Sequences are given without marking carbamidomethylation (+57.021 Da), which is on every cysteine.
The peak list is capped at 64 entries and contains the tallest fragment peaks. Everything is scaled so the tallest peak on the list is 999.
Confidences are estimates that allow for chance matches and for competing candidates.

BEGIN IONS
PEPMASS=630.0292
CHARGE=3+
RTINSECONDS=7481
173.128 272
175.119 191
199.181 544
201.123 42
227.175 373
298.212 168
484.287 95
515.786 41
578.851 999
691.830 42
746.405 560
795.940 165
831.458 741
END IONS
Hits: {"LIAVGYDPVYGARPLKR": "very likely, 90%"}
PTMs: none; Formula: C88H142N24O22; Calculated monoisotopic mass: 1887.0731 Da; Mass error: -3.9 ppm; Intensity explained: 88%; Backbone bonds with an ion: 5 of 16; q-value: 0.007
Peak identities: 175.119 (y1); 199.181 (a2); 227.175 (b2); 298.212 (b3); 578.851 (y10^2); 746.405 (y13^2); 795.940 (y14^2); 831.458 (y15^2)

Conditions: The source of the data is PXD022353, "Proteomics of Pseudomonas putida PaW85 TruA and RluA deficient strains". Source organism: Pseudomonas putida KT2440. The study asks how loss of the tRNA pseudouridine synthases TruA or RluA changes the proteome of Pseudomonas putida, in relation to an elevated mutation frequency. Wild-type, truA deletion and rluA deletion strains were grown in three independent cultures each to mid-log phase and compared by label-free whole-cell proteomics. Sample conditions: strain: PaW85 (KT2440 isogenic); material: whole cells; genotype: wild type; medium: M9 glucose + casamino acids; time: mid-log phase. Enzymatic digestion was performed using trypsin. Instrument: LTQ Orbitrap XL.